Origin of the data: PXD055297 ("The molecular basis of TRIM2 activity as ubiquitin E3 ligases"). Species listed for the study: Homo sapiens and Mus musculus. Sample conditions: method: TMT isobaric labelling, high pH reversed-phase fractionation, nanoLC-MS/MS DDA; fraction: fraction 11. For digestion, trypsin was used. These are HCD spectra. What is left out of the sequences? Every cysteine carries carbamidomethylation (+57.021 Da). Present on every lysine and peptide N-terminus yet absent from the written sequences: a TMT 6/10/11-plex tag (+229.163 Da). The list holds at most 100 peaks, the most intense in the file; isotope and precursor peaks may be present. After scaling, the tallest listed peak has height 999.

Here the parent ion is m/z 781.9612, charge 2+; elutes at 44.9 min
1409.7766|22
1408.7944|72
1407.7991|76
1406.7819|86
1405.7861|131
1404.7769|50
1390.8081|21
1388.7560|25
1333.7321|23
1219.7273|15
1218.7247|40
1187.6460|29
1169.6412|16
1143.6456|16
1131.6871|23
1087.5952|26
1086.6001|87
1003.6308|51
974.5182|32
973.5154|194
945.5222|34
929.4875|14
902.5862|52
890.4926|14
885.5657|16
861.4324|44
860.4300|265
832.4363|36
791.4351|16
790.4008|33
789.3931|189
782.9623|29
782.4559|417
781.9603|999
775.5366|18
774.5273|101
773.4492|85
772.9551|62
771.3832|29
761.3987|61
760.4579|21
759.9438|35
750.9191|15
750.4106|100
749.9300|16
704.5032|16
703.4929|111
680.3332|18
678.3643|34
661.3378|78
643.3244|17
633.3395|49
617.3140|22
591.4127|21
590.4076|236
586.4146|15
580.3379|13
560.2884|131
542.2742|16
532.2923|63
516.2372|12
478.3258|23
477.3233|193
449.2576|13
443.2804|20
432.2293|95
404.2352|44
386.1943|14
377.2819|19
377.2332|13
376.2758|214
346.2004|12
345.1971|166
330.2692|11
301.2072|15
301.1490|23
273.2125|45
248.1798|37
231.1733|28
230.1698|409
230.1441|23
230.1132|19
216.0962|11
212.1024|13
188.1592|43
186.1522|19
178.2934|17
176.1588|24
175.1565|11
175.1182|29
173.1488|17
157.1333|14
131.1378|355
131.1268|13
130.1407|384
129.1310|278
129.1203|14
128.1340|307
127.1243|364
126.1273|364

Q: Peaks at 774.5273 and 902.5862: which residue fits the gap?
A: Measured gap 128.0589 versus residue mass 128.0586: a match to glutamine (Q).

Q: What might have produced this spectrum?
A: DSQTQAILTK, very high

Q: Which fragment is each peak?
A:
- reporter ion, 126.1273
- reporter ion, 127.1243
- reporter ion, 128.1340
- reporter ion, 129.1310
- reporter ion, 130.1407
- reporter ion, 131.1378
- int(QT-H2O), 212.1024
- int(SQ), 216.0962
- int(QT), 230.1132
- cleaved tag, 230.1698
- cleaved tag iso1, 231.1733
- int(TQA), 301.1490
- b(1), 345.1971
- b(1) iso1, 346.2004
- y(1), 376.2758
- y(1) iso1, 377.2819
- a(2), 404.2352
- b(2), 432.2293
- y(6)-NH3^2, 443.2804
- y(2), 477.3233
- y(2) iso1, 478.3258
- a(3), 532.2923
- b(3)-H2O, 542.2742
- b(3), 560.2884
- y(3), 590.4076
- y(3) iso1, 591.4127
- a(4), 633.3395
- b(4)-H2O, 643.3244
- b(4), 661.3378
- y(4), 703.4929
- a(5), 761.3987
- b(5)-H2O, 771.3832
- parent-H2O^2, 772.9551
- parent-NH3^2, 773.4492
- y(5), 774.5273
- y(5) iso1, 775.5366
- parent^2, 781.9603
- parent^2 iso1, 782.4559
- parent^2 iso2, 782.9623
- b(5), 789.3931
- b(5) iso1, 790.4008
- a(6), 832.4363
- b(6), 860.4300
- b(6) iso1, 861.4324
- y(6)-NH3, 885.5657
- y(6), 902.5862
- a(7), 945.5222
- b(7), 973.5154
- b(7) iso1, 974.5182
- y(7), 1003.6308
- b(8), 1086.6001
- b(8) iso1, 1087.5952
- y(8), 1131.6871
- b(9)-H2O, 1169.6412
- b(9), 1187.6460
- y(9), 1218.7247
- y(9) iso1, 1219.7273